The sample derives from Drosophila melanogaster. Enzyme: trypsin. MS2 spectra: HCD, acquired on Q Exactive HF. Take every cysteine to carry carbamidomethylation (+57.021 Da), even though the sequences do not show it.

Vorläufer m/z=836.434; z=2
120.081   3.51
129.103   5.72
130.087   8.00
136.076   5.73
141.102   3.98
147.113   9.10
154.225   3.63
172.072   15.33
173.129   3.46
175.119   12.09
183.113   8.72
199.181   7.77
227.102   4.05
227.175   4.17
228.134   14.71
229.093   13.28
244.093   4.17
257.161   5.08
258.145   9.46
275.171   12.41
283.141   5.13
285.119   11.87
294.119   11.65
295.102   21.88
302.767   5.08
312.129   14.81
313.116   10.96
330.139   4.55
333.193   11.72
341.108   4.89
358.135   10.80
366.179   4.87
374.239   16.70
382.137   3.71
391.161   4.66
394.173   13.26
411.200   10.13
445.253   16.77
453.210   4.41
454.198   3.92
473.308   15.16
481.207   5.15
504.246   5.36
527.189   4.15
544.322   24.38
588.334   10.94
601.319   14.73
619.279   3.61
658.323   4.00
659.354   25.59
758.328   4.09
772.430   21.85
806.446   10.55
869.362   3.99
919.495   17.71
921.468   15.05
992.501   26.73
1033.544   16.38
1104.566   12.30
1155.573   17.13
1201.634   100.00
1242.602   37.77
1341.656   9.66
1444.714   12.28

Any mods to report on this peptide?
No, there is none to report.

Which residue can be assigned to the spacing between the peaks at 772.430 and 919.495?
The two peaks differ by 147.065; this matches phenylalanine (F), residue mass 147.068.

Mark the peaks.
m/z 175.12: y1 +R
m/z 445.25: y5
m/z 544.32: y6 +V
m/z 659.35: y7 +D
m/z 772.43: y8 +L
m/z 919.50: y9 +F
m/z 1033.54: y10 +N
m/z 1104.57: y11 +A
m/z 1201.63: y12 +P
m/z 601.32: y12^2+
m/z 1444.71: y15 +GGE
m/z 228.13: b2 +LN
m/z 1341.66: b14
m/z 453.21: b5-H2O
m/z 454.20: b5-NH3
m/z 257.16: a3
m/z 172.07: internal NG
m/z 227.10: internal EP
m/z 229.09: internal NGG
m/z 244.09: internal GGE
m/z 283.14: internal PAN
m/z 358.14: internal NGGE
m/z 658.32: internal PANFLD
m/z 120.08: Imm-F

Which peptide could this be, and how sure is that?
LNGGEPANFLDVGGGVR
ID confidence: 0.90

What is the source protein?
Succinate--CoA ligase [GDP-forming] subunit beta, mitochondrial (ScsbetaG, Q9V470), residues 308 to 324 (shared; other genes: 1).

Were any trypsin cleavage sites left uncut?
None.

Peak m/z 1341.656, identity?
The identity of the m/z 1341.656 peak is b14: the first 14 residues (LNGGEPANFLDVGG), charge 1+.